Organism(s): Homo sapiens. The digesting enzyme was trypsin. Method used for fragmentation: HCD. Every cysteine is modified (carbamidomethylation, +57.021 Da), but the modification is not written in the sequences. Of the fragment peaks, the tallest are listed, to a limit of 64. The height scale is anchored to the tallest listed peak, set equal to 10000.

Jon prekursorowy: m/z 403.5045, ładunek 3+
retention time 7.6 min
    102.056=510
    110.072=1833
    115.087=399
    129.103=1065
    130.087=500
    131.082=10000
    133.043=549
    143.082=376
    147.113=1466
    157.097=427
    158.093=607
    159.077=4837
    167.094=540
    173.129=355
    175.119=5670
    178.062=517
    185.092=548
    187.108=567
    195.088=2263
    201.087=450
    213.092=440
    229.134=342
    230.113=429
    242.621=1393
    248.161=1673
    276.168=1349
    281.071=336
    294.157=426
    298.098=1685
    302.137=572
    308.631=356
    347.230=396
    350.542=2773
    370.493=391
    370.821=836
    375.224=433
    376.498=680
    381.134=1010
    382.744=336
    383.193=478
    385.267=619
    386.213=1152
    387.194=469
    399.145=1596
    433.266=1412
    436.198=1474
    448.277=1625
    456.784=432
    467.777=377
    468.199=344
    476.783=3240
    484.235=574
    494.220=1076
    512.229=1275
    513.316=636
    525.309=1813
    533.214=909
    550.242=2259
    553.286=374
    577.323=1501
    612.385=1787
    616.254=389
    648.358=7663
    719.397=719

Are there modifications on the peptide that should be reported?
Yep: oxidation on M5.

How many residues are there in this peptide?
Peptide length = 9 residues.

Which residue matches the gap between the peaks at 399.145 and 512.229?
With a residue mass of 113.084, leucine or isoleucine (L/I) matches the gap of 113.084.

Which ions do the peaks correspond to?
y1 +R (175.119); y2 +T (276.168); y3 +C (436.198); y4 +N (550.242); b2 +CH (298.098); b3 +T (399.145); b4 +I (512.229); y1-NH3 (158.093); y4-NH3 (533.214); b3-H2O (381.134); b4-H2O (494.220); a1 (133.043); a4 (484.235); immonium H (110.072)

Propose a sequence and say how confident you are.
CHTIM[+15.9949]NCTR [99%]

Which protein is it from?
Succinate dehydrogenase [ubiquinone] iron-sulfur subunit, mitochondrial (SDHB, P21912), residues 243 to 251.

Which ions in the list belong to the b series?
b2, b3 and b4.